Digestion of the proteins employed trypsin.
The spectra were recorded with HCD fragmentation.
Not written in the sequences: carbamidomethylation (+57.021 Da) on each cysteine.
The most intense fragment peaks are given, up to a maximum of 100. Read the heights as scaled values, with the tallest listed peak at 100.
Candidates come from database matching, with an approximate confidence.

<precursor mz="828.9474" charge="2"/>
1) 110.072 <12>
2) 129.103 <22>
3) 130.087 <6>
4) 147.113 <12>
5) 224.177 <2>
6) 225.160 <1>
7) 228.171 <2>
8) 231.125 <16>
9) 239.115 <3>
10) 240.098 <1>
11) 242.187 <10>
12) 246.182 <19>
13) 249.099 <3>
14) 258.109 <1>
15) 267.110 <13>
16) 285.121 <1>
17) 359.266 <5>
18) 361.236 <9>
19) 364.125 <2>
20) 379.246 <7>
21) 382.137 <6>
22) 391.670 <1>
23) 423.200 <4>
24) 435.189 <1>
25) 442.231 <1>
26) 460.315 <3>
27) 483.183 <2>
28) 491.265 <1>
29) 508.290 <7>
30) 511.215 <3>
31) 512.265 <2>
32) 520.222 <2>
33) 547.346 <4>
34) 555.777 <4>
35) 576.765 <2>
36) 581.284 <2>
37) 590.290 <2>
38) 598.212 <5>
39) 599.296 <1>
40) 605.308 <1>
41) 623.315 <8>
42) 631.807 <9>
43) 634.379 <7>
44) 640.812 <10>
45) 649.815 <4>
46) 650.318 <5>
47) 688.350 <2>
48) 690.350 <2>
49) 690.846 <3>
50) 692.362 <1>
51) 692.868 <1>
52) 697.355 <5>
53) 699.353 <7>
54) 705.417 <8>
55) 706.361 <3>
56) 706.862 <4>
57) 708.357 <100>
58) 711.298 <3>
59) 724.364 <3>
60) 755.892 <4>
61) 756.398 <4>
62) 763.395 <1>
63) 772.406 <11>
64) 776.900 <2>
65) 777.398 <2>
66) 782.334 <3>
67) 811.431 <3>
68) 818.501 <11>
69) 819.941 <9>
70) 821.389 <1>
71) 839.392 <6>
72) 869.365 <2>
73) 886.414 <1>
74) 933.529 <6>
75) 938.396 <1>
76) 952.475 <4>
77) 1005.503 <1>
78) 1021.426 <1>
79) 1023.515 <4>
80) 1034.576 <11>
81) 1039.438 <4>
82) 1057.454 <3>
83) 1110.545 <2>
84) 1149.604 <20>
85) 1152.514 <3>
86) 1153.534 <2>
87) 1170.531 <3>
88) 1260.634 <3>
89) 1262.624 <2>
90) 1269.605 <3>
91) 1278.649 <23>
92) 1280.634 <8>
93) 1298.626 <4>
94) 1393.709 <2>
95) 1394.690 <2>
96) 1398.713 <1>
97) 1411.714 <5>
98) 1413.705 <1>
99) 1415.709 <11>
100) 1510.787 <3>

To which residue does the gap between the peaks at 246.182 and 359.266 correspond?
A residue mass of 113.084, that of leucine or isoleucine (L/I), matches the observed gap of 113.084.

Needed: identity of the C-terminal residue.
Lysine, i.e. K.

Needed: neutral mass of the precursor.
Subtract 1.00728 from the m/z and multiply the result by 2: 1655.880 Da.

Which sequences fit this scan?
LKHEDTN[Deamidated]LASSTIVK, 0.99

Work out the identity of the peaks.
110.072 imm H, 129.103 y1-H2O, 130.087 y1-NH3, 147.113 y1, 224.177 b2-H2O, 225.160 b2-NH3, 228.171 y2-H2O, 239.115 HE-CO internal, 242.187 b2, 246.182 y2, 249.099 HE-H2O internal, 267.110 HE internal, 359.266 y3, 361.236 b3-H2O, 364.125 HED-H2O internal, 379.246 b3, 382.137 HED internal, 460.315 y4, 483.183 HEDT internal, 491.265 b4-NH3, 508.290 b4, 512.265 b9^2, 547.346 y5, 555.777 b10^2, 590.290 b11-H2O^2, 599.296 b11^2, 605.308 b5-H2O, 623.315 b5, 634.379 y6, 640.812 b12-H2O^2, 649.815 b12^2, 650.318 b12^2+i, 697.355 b13-H2O^2, 699.353 y13-H2O^2, 705.417 y7, 706.361 b13^2, 706.862 b13^2+i, 708.357 y13^2, 724.364 b6, 755.892 b14^2, 756.398 b14^2+i, 763.395 y14-H2O^2, 772.406 y14^2, 818.501 y8, 819.941 p-H2O^2, 821.389 b7-H2O, 839.392 b7, 933.529 y9, 952.475 b8, 1005.503 b9-H2O, 1023.515 b9, 1034.576 y10, 1110.545 b10, 1149.604 y11, 1260.634 y12-H2O, 1278.649 y12, 1298.626 b12, 1393.709 b13-H2O, 1394.690 b13-NH3, 1411.714 b13, 1415.709 y13, 1510.787 b14